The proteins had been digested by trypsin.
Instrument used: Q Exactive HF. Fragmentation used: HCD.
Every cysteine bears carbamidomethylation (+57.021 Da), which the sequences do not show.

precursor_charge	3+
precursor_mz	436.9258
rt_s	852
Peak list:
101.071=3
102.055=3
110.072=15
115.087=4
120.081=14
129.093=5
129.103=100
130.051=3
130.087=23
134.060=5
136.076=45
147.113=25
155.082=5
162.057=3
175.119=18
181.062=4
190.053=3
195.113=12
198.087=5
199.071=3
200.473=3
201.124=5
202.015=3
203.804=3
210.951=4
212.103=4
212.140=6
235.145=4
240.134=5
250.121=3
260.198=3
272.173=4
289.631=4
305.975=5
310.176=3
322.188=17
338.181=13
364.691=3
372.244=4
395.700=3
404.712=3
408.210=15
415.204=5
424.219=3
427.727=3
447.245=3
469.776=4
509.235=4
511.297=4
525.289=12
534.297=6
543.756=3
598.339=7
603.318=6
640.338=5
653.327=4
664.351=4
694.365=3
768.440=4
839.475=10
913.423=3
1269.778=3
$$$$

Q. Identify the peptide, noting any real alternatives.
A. {"IKEVAKEHNIK": "99%"}

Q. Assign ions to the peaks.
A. 102.055 immonium E | 110.072 immonium H | 129.103 y1-H2O | 130.087 y1-NH3 | 147.113 y1 | 260.198 y2 | 469.776 y8++ | 511.297 y4 | 525.289 b9++ | 534.297 y9++ | 598.339 y10++ | 640.338 y5 | 768.440 y6 | 839.475 y7

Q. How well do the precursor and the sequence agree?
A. Theory gives m/z 436.9260; the error is then -0.4 ppm.